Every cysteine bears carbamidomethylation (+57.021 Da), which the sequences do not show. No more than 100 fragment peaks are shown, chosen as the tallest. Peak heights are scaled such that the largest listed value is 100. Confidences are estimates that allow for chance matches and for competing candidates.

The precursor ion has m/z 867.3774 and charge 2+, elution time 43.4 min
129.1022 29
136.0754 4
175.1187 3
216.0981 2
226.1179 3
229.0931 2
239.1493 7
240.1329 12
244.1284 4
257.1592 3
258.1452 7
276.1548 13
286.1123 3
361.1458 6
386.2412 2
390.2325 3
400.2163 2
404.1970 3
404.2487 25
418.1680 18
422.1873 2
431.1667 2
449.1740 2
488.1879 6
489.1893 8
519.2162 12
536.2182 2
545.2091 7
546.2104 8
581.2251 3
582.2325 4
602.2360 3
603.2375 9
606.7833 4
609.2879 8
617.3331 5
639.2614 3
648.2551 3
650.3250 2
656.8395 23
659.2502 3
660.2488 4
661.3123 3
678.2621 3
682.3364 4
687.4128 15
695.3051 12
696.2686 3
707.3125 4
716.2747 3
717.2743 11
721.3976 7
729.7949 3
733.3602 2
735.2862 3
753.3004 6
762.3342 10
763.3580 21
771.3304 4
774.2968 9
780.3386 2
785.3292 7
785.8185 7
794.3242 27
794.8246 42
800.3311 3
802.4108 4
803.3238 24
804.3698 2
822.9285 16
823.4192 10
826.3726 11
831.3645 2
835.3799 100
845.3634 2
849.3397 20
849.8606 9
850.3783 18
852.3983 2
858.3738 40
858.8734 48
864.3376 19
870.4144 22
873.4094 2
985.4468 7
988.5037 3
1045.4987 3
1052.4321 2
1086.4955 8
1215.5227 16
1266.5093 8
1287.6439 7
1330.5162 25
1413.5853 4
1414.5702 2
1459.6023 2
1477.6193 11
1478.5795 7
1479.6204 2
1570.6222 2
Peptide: KQM[Oxidation]DETDSTYDKEK
Estimated confidence: 0.99
Backbone bonds with an ion: 11 of 13; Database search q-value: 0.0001
Ion assignments:
129.1022: y1-H2O+
136.0754: Y immonium
239.1493: b2-H2O+
240.1329: b2-NH3+
244.1284: internal-DK
257.1592: b2+
258.1452: y2-H2O+
276.1548: y2+
386.2412: y3-H2O+
404.1970: b3+
404.2487: y3+
519.2162: b4+
648.2551: b5+
682.3364: y5+
729.7949: b12++
771.3304: y13-CH4SO++
785.3292: b13-H2O++
785.8185: b13-NH3++
794.3242: b13++
794.8246: y13-NH3++
803.3238: y13++
835.3799: precursor-CH4SO++
852.3983: y7-H2O+
858.3738: precursor-H2O++
858.8734: precursor-NH3++
864.3376: b7+
870.4144: y7+
985.4468: y8+
1052.4321: b9+
1086.4955: y9+
1215.5227: y10+
1266.5093: b11-CH4SO+
1330.5162: b11+
1459.6023: y12-H2O+
1477.6193: y12+
1570.6222: b13-NH3+

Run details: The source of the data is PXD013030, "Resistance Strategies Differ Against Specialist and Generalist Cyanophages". Digested with trypsin. Spectra were acquired by HCD fragmentation; the instrument was Q Exactive.